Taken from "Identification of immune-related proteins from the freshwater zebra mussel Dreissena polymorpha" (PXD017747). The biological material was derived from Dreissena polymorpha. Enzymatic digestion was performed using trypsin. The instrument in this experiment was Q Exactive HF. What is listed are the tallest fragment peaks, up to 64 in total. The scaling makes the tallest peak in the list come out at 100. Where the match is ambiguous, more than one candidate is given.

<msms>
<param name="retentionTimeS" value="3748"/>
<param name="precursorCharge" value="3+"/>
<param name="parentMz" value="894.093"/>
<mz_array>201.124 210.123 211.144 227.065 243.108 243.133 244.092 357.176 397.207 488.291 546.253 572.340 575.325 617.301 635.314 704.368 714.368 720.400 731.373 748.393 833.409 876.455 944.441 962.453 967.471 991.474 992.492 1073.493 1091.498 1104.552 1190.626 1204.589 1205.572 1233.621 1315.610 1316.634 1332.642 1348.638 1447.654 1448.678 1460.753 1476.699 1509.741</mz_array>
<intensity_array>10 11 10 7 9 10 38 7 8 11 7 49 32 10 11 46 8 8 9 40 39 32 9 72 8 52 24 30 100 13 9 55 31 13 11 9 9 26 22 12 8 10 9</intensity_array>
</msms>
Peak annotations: 243.108 = internal NQ, 243.133 = internal LE, 244.092 = internal QD, 357.176 = internal IQD, 488.291 = y4, 546.253 = y9^2, 575.325 = y5, 617.301 = b10^2, 635.314 = b5, 704.368 = y6, 720.400 = a6, 731.373 = b6-NH3, 748.393 = b6, 833.409 = y7, 876.455 = b7, 944.441 = y8-H2O, 962.453 = y8, 991.474 = b8, 1073.493 = y9-H2O, 1091.498 = y9, 1104.552 = b9, 1204.589 = y10, 1233.621 = b10, 1315.610 = y11-NH3, 1332.642 = y11, 1348.638 = b11, 1447.654 = y12, 1476.699 = b12
Suggested sequence: KYNQTIQDLEDQLEEEESGRQK
Reliability: secure
Modified residues: none | Chemical formula: C111H178N32O45 | Monoisotopic mass: 2679.2624 Da | Bonds covered: 14 of 21 | Source protein: Myosin motor domain-containing protein (DPMN_026642, A0A9D4RDQ0) | Location: 840-861